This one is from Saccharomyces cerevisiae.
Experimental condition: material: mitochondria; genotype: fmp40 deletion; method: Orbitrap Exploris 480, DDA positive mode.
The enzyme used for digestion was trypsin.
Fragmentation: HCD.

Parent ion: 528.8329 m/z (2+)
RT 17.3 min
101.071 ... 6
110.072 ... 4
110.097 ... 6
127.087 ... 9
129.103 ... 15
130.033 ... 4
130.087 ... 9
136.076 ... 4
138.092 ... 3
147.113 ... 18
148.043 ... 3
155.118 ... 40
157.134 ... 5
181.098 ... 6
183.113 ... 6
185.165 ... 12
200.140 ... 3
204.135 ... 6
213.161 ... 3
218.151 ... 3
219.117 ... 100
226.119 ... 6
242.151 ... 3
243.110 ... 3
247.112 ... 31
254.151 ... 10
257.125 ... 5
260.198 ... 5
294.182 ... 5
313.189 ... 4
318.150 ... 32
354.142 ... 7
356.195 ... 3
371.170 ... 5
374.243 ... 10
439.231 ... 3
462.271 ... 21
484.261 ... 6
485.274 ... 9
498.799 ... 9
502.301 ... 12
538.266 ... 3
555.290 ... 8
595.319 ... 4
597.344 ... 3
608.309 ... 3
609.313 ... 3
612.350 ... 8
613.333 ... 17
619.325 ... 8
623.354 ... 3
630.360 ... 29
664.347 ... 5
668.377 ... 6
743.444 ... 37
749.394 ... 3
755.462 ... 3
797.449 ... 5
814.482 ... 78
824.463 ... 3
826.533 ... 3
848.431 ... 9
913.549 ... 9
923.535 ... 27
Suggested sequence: AKERLQALK (prob. 0.90)
Modified residues: none
Chemical formula: C46H85N15O13
Error: +5.8 ppm
Explained intensity: 8%
Protein match: Transcription regulatory protein SNF2 (SNF2, P22082)
Location: 652-660
Neutral mass: 1055.651 Da
Residues the ladder does not order: A1-K2, E3-A7
Peaks accounted for: 147.113: y1 +K; 260.198: y2 +L; 200.140: b2 +AK; 129.103: y1-H2O; 130.087: y1-NH3; 183.113: b2-NH3; 101.071: immonium Q